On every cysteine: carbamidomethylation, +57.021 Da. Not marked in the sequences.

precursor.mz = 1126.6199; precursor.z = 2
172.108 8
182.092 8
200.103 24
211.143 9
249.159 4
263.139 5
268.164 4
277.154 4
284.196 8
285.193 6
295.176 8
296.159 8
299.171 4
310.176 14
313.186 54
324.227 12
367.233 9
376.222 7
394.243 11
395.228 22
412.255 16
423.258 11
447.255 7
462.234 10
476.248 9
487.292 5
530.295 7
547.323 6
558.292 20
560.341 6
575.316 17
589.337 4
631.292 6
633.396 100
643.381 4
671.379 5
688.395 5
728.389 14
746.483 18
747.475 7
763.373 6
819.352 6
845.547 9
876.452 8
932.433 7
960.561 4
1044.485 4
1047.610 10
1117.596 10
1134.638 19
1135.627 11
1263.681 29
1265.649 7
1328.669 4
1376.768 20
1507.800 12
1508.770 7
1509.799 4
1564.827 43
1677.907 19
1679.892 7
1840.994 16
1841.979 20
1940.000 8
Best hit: QAIVYLGMIESSDVLPLLYK, probability 99%
PTMs: none
Elemental formula: C105H170N22O30S
Error: +3.5 ppm
Explained intensity: 79%
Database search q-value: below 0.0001
Organism: Bacillus atrophaeus
Precursor neutral mass: 2251.225 Da
Annotation: 633.396 is y5, 313.186 is b3, 1564.827 is y14, 1263.681 is y11, 200.103 is b2, 395.228 is b4-NH3, 558.292 is b5-NH3, 1376.768 is y12, 1134.638 is y10, 1677.907 is y15, 746.483 is y6, 575.316 is b5, 1840.994 is y16, 412.255 is b4, 310.176 is y2, 728.389 is b7-NH3, 1507.800 is y13, 324.227 is internal-LPL, 423.258 is y3, 394.243 is b4-H2O, 1047.610 is y9, 1117.596 is parent-H2O^2, 845.547 is y7, 211.143 is internal-LP, 284.196 is internal-AIV, 296.159 is b3-NH3, 172.108 is a2, 182.092 is b2-H2O, 295.176 is b3-H2O, 876.452 is b8, 376.222 is internal-IVY, 285.193 is a3, 547.323 is a5, 487.292 is internal-PLLY, 263.139 is internal-VY, 671.379 is b6-NH3, 688.395 is b6, 249.159 is internal-YL-CO, 960.561 is y8, 277.154 is internal-YL

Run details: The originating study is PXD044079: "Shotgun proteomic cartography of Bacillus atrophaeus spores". Biological source: Bacillus atrophaeus ATCC 9372. The sample: strain: ATCC 9372; material: spores; extract: SDS-PAGE single band, trypsin digest. The sample was digested using trypsin. The peptides were measured on Q Exactive HF.